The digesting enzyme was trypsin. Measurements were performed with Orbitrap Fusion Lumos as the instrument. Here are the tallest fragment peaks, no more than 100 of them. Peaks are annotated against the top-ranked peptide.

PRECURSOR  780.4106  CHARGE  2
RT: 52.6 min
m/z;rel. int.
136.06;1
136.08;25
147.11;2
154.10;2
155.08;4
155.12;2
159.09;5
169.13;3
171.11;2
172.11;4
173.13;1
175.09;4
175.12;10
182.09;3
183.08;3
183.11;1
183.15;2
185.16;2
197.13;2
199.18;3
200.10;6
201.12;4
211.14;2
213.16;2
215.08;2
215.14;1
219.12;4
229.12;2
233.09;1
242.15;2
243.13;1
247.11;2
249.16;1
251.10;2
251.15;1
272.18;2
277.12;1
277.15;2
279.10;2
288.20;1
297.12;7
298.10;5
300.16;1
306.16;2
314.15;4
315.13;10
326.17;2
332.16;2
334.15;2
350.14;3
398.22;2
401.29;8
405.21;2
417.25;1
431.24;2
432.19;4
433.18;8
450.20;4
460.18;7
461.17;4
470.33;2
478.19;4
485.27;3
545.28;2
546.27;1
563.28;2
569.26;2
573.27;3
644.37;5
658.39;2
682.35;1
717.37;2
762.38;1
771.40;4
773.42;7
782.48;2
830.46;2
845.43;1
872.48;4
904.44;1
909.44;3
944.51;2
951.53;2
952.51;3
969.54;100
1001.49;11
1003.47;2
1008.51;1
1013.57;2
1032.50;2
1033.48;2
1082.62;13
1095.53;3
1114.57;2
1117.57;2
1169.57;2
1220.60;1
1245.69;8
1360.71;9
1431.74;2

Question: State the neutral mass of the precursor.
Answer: The value is 1558.807 Da, the product of (m/z − 1.00728) and 2.

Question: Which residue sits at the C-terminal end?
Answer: That is arginine (R).

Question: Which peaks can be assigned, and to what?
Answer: imm(Y) at 136.08 | int(PV-CO) at 169.13 | a(2) at 172.11 | y(1) at 175.12 | b(2)-H2O at 182.09 | b(2)-NH3 at 183.08 | int(LP-CO) at 183.15 | int(PV) at 197.13 | b(2) at 200.10 | int(VE-CO) at 201.12 | int(LP) at 211.14 | int(VE) at 229.12 | int(YL-CO) at 249.16 | int(N(+0.98)Y-CO) at 251.10 | int(YL) at 277.15 | int(N(+0.98)Y) at 279.10 | y(2) at 288.20 | b(3)-H2O at 297.12 | b(3)-NH3 at 298.10 | b(3) at 315.13 | int(PVE) at 326.17 | int(AN(+0.98)Y) at 350.14 | y(3) at 401.29 | a(4) at 450.20 | b(4)-H2O at 460.18 | b(4)-NH3 at 461.17 | b(4) at 478.19 | y(8)^2 at 485.27 | int(PVEQD) at 569.26 | b(5)-H2O at 573.27 | y(5) at 644.37 | parent-H2O^2 at 771.40 | y(6) at 773.42 | y(7) at 872.48 | y(8)-H2O at 951.53 | y(8)-NH3 at 952.51 | y(8) at 969.54 | y(9) at 1082.62 | y(10) at 1245.69 | y(11) at 1360.71 | y(12) at 1431.74

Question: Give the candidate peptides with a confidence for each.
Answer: QAN(+0.98)YLPVEQDLLR (99%)

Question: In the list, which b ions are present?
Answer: b2, b3 and b4.

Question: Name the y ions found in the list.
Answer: y1, y2, y3, y5, y6, y7, y8, y9, y10, y11 and y12.